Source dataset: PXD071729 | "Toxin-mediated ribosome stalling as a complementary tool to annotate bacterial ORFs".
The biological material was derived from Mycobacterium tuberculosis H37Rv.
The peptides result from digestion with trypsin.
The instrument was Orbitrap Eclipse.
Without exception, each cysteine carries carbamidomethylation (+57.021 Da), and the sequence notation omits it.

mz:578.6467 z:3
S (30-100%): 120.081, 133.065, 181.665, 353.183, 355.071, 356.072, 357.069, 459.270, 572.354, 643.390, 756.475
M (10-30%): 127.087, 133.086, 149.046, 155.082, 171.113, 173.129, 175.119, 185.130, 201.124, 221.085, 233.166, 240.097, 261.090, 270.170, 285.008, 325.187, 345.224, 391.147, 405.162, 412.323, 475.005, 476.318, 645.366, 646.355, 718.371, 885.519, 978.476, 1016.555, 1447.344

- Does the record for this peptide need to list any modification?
  No modifications to list.

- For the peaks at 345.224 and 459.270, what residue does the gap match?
  It works out to 114.046, which fits asparagine (N) (residue mass 114.043).

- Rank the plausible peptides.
  LFASEVAMEIALNAVR
Match confidence: secure

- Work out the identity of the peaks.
  120.081 [Imm-F], 175.119 [y(1)], 233.166 [a(2)], 345.224 [y(3)], 459.270 [y(4)], 572.354 [y(5)], 643.390 [y(6)], 718.371 [b(7)], 756.475 [y(7)], 885.519 [y(8)], 978.476 [b(9)], 1016.555 [y(9)]